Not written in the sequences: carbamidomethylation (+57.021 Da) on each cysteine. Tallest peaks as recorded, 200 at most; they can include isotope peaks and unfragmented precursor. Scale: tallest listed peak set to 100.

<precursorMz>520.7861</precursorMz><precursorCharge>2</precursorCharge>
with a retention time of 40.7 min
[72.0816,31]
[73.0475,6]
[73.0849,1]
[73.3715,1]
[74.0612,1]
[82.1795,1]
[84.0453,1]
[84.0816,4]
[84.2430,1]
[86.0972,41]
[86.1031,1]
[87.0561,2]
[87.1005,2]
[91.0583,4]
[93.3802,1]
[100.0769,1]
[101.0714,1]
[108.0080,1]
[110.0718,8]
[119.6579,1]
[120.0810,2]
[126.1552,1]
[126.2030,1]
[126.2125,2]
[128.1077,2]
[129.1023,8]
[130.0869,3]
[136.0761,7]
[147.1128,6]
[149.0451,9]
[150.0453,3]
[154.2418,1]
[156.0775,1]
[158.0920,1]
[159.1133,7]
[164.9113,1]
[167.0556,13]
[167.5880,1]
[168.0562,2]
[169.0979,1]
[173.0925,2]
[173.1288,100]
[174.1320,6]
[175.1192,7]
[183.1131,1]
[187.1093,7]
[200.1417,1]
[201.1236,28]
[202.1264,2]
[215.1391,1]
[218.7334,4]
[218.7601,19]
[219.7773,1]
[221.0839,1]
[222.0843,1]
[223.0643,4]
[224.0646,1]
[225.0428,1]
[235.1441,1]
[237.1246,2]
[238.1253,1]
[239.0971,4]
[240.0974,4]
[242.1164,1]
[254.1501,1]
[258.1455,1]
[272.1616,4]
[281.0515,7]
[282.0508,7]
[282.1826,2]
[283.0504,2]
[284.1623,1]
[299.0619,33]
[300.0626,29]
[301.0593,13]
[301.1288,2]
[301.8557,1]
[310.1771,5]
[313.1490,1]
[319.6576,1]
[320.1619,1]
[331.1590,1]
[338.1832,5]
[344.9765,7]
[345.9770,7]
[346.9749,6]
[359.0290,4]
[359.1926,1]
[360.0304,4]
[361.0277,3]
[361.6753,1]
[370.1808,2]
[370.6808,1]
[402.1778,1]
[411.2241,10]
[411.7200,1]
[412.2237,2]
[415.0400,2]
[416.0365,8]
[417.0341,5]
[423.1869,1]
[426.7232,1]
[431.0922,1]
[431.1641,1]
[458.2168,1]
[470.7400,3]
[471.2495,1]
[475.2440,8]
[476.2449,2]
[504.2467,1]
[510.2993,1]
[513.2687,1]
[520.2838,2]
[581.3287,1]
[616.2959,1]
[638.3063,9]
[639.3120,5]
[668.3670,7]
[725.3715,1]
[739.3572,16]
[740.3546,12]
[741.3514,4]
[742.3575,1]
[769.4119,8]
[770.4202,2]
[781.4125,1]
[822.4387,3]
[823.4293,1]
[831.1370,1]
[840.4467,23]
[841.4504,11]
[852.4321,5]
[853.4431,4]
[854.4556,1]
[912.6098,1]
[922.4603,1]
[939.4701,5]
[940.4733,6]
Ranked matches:
- SIATSAVTYK (almost certain)
Mass error: +2.6 ppm | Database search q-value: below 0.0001 | Order taken from the database: S1-I2
Annotated peaks:
72.0816,imm(V)
73.0849,imm(V) iso1
74.0612,imm(T)
84.0816,imm(K-NH3)
86.0972,imm(L/I)
87.1005,imm(L/I) iso1
129.1023,y1-H2O
130.0869,y1-NH3
136.0761,imm(Y)
147.1128,y1
173.0925,int AT
173.1288,a2
174.1320,a2 iso1
183.1131,b2-H2O
201.1236,b2
202.1264,b2 iso1
254.1501,b3-H2O
258.1455,int SAV
272.1616,b3
310.1771,y2
331.1590,int ATSA
359.1926,int TSAV
411.2241,y3
411.7200,y8-H2O++
412.2237,y3 iso1
510.2993,y4
513.2687,b6-H2O
581.3287,y5
668.3670,y6
769.4119,y7
770.4202,y7 iso1
822.4387,y8-H2O
823.4293,y8-NH3
840.4467,y8
841.4504,y8 iso1

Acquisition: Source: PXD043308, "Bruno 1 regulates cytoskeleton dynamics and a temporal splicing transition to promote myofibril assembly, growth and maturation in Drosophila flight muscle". Species of origin: Drosophila melanogaster. The sample: material: flight muscle. Digestion protease: trypsin. Fragment spectra were generated by HCD and measured on Q Exactive HF.